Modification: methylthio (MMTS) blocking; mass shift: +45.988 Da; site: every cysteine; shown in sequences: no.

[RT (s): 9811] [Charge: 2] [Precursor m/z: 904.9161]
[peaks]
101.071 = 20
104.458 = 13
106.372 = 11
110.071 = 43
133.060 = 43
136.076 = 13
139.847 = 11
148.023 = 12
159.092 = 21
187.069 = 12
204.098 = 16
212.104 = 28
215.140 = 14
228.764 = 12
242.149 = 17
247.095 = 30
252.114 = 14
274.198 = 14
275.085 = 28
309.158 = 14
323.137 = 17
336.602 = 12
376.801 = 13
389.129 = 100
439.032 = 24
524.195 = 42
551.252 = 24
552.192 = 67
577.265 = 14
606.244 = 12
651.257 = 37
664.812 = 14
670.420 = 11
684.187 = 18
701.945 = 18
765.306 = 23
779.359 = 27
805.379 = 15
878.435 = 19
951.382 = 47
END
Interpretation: [+26.0157]-VCNYVNWIQQTIAAN
Confidence in the match: good, 90%
Mods: an acetaldehyde adduct on the N-terminus
Calculated mass: 1807.8386 Da
Matched intensity: 56%
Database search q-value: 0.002
Source protein: Trypsin (P00761)
Protein's organism: Sus scrofa
Fragment matches: [(389.13, "b3"), (552.19, "b4"), (951.38, "b7"), (133.06, "y1"), (524.20, "a4"), (651.26, "b5"), (247.10, "a2"), (275.09, "b2"), (765.31, "b6"), (159.09, "W immonium"), (101.07, "Q immonium"), (242.15, "IQ internal"), (204.10, "y2"), (215.14, "TI internal"), (136.08, "Y immonium"), (187.07, "y2-NH3")]

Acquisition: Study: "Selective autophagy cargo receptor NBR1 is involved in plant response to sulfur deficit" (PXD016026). The material is from Arabidopsis thaliana. Digestion enzyme: trypsin. Acquired on LTQ Orbitrap Velos with HCD.